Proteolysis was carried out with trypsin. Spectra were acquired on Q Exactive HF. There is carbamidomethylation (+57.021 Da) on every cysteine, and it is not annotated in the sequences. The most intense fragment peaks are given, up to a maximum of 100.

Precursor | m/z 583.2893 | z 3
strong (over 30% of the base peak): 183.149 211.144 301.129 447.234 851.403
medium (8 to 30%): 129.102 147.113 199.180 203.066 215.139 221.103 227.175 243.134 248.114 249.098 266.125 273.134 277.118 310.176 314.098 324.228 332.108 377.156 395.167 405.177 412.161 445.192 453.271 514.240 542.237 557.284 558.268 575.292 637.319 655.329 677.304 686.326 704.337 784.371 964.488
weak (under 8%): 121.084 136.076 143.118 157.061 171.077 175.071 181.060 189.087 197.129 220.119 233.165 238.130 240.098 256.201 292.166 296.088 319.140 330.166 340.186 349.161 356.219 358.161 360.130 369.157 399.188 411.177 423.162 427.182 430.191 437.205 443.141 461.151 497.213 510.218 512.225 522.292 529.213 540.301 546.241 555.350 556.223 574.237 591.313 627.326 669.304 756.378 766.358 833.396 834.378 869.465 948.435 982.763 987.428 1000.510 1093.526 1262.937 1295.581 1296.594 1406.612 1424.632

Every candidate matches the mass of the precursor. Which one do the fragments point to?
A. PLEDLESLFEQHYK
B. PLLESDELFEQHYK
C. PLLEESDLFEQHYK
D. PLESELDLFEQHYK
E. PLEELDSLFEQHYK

The peptide is PLLESDELFEQHYK (B). How many b and y ions match? 10 for A, 16 for B, 13 for C, 10 for D and 10 for E.

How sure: 0.99
Fragment annotation: 129.102 y1-H2O, 136.076 immonium Y, 147.113 y1, 175.071 internal SD-CO, 183.149 a2, 199.180 internal LL-CO, 203.066 internal SD, 211.144 b2, 215.139 internal LE-CO, 227.175 internal LL, 238.130 internal QH-CO, 243.134 internal LE, 266.125 internal QH, 273.134 internal HY-CO, 277.118 internal FE, 292.166 y2-H2O, 301.129 internal HY, 310.176 y2, 314.098 internal ESD-H2O, 324.228 b3, 330.166 internal LES, 332.108 internal ESD, 356.219 internal LLE, 358.161 internal DEL, 377.156 internal EQH-H2O, 395.167 internal EQH, 405.177 internal FEQ, 445.192 internal LESD, 447.234 y3, 453.271 b4, 461.151 internal ESDE, 522.292 b5-H2O, 540.301 b5, 542.237 internal FEQH, 557.284 y4-H2O, 558.268 y4-NH3, 575.292 y4, 637.319 b6-H2O, 655.329 b6, 686.326 y5-H2O, 704.337 y5, 756.378 a7, 766.358 b7-H2O, 784.371 b7, 833.396 y6-H2O, 834.378 y6-NH3, 851.403 y6, 964.488 y7, 1093.526 y8, 1295.581 y10, 1296.594 y10 isotope, 1406.612 y11-H2O, 1424.632 y11